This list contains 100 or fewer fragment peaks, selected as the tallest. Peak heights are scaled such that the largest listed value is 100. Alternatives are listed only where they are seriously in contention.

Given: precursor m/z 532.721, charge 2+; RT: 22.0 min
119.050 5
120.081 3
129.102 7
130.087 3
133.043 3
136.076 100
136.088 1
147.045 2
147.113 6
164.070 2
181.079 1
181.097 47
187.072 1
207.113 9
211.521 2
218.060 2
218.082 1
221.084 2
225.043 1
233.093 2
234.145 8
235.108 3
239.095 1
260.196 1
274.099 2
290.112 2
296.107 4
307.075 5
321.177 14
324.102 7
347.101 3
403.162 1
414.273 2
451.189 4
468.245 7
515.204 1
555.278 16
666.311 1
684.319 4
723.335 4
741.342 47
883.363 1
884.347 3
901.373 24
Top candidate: YC[+57.0215]GESFSSK 0.99
Theoretical neutral mass: 1063.4281 Da
Share of listed intensity explained: 77%
Bonds covered: 8 of 8
Neutral mass: 1063.427 Da
Residues whose order the peaks leave open: none
Peak labels: 147.113 is y1, 234.145 is y2, 321.177 is y3, 468.245 is y4, 555.278 is y5, 684.319 is y6, 741.342 is y7, 901.373 is y8, 451.189 is y8(2+), 324.102 is b2, 129.102 is y1-H2O, 130.087 is y1-NH3, 666.311 is y6-H2O, 723.335 is y7-H2O, 883.363 is y8-H2O, 884.347 is y8-NH3, 296.107 is a2, 187.072 is internal GE, 207.113 is internal SF-CO, 218.060 is internal C[+57.0215]G, 235.108 is internal SF, 347.101 is internal C[+57.0215]GE, 120.081 is imm(F), 133.043 is imm(C(cam)), 136.076 is imm(Y)

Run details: The sample was taken from Clostridioides difficile 630. Recorded for this sample: strain: 630; material: spores; extract: total spore proteins, urea 8 M. Protein digestion was performed with trypsin. MS/MS on Q Exactive HF, fragmentation by HCD.